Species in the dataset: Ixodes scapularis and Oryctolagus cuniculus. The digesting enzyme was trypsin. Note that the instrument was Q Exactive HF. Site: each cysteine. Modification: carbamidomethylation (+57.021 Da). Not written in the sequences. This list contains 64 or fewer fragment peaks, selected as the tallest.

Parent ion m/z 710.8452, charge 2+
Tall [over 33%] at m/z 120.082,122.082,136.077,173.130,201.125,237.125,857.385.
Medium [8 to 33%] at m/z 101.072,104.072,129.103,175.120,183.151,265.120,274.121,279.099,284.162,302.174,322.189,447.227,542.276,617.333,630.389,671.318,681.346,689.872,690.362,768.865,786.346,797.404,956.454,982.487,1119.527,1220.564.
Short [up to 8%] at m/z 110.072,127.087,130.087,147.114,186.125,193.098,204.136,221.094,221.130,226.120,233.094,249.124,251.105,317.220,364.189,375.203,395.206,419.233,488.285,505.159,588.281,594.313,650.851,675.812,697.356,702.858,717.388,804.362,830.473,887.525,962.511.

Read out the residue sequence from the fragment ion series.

Since the precursor at m/z 710.8452 has charge 2+, its neutral mass is 1419.676 Da.

Here is the y series, read from the C-terminus and starting from water plus a proton (19.018):
y1 175.120: +156.102 = R
y3 395.206: +220.086 = a mass that would fit G + Y
y4 542.276: +147.070 = F
y5 671.318: +129.042 = E
y6 786.346: +115.028 = D
y7 857.385: +71.039 = A
y8 956.454: +99.069 = V
y9 1119.527: +163.073 = Y
y10 1220.564: +101.037 = T
Gap between the last y ion and the whole peptide (MH+): 200.12 = a mass that would fit L/I + S, or T + V

b ions: N-terminus first, starting mass one proton (1.007):
b2 201.125: +200.118 = a mass that would fit L/I + S, or T + V
b3 302.174: +101.049 = T

Reading, N- to C-terminus: <200.118>TYVADEF<220.086>R (unresolved stretches are given as masses).

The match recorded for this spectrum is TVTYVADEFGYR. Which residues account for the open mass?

Gap 200.118 -> TV (200.116)
Gap 220.086 -> GY (220.085)
Its calculated mass is 1419.667 Da, and the precursor gives 1419.676.

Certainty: high, 99%
Identified fragments: 173.130 [a2], 136.077 [immonium Y], 857.385 [y7], 201.125 [b2], 120.082 [immonium F], 237.125 [int(TY-CO)], 956.454 [y8], 284.162 [b3-H2O], 265.120 [int(TY)], 175.120 [y1], 786.346 [y6], 671.318 [y5], 542.276 [y4], 447.227 [b4-H2O], 302.174 [b3], 1220.564 [y10], 617.333 [b6-H2O], 1119.527 [y9], 395.206 [y3], 364.189 [int(VTY)], 193.098 [int(GY-CO)], 221.094 [int(GY)]